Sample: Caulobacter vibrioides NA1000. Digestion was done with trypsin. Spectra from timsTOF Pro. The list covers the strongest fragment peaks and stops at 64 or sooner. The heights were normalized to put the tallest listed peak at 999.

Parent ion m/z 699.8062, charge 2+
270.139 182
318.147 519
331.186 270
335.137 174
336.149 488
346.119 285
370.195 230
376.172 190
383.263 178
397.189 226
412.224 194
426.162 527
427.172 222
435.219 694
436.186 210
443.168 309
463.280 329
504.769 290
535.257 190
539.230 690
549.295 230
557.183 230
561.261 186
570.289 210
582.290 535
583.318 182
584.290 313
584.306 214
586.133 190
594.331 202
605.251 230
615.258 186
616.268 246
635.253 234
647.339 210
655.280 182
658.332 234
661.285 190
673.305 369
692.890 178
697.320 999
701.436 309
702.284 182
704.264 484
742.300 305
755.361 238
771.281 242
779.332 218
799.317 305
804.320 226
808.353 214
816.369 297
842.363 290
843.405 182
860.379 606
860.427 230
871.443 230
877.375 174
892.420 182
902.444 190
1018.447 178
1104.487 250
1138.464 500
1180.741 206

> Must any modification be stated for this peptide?
No, there is none to report.

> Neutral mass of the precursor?
(m/z − 1.00728) × 2 = 1397.598 Da.

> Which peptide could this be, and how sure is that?
1. STFVFDYYDIE (confidence 99%)

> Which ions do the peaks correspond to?
318.147 = b3-H2O, 336.149 = b3, 376.172 = y3, 426.162 = FDY internal, 435.219 = b4, 539.230 = y4, 557.183 = DYYD internal, 582.290 = b5, 697.320 = b6, 702.284 = y5, 799.317 = y6-H2O, 842.363 = b7-H2O, 860.379 = b7, 1138.464 = b9